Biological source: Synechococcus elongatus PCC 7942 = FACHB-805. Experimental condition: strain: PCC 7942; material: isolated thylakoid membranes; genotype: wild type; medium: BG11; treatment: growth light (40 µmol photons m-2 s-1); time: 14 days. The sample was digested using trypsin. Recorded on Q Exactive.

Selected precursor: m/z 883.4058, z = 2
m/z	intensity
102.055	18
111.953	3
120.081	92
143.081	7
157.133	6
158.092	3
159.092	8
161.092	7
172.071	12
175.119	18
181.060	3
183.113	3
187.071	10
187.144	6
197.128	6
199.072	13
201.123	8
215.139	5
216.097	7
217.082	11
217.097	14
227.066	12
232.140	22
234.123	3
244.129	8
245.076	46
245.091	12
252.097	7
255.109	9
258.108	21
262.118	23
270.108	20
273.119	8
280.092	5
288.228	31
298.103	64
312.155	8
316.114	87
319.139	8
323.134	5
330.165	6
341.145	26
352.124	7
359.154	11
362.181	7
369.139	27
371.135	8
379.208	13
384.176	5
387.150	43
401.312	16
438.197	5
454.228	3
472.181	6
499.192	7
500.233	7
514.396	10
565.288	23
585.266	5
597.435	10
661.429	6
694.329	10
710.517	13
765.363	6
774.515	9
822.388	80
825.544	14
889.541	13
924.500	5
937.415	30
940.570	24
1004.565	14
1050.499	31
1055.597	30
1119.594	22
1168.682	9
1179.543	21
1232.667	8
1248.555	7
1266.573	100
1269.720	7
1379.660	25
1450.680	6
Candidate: EDAAISELDGAEWFGR (99%)
Modified residues: none; Share of listed intensity explained: 63%; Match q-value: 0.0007; Neutral mass: 1764.797 Da; Order not shown by the fragments: E1-D2
Explained peaks: y1 175.12, y2 232.14, y3 379.21, y4 565.29, y5 694.33, y6 765.36, y7 822.39, y8 937.42, y9 1050.50, y10 1179.54, y11 1266.57, y12 1379.66, b2 245.08, b3 316.11, b4 387.15, b5 500.23, y1-NH3 158.09, y3-NH3 362.18, y11-H2O 1248.56, b2-H2O 227.07, b3-H2O 298.10, b4-H2O 369.14, a1 102.06, a2 217.08, a4 359.15, int AA 143.08, int IS-H2O 183.11, int DA 187.07, int IS 201.12, int DAA 258.11, int ISE-H2O 312.16, int ISE 330.17, F immonium 120.08, W immonium 159.09